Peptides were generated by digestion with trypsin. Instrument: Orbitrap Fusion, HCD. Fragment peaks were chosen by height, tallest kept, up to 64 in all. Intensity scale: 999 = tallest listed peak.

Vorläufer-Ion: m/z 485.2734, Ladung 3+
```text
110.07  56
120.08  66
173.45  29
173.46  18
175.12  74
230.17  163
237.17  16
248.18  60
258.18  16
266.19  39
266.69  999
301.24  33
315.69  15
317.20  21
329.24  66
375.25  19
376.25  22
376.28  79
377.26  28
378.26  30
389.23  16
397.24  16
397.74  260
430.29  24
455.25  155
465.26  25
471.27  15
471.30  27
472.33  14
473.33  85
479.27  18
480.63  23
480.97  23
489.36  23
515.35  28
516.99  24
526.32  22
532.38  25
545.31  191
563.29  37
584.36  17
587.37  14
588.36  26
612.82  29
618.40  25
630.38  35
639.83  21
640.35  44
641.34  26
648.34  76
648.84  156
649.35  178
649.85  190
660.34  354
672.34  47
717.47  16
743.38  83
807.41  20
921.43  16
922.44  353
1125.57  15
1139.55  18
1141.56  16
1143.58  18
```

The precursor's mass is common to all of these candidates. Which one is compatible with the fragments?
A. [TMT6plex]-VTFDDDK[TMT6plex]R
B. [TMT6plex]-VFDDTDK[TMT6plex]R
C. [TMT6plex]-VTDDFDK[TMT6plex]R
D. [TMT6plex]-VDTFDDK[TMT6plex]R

Select C ([TMT6plex]-VTDDFDK[TMT6plex]R). How many b and y ions does each candidate match? 10 for A, 9 for B, 14 for C and 11 for D.

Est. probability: 99%
Matched peaks:
mz,ion
120.08,imm. F
175.12,y1
230.17,tag ion
258.18,y2-NH3²⁺
266.69,y2²⁺
301.24,a1
315.69,y3-NH3²⁺
329.24,b1
389.23,y4-NH3²⁺
397.74,y4²⁺
430.29,b2
455.25,y5²⁺
479.27,precursor-H2O³⁺
515.35,y2-NH3
532.38,y2
545.31,b3
563.29,y7²⁺
630.38,y3-NH3
640.35,b7²⁺
660.34,b4
807.41,b5
922.44,b6
1125.57,y7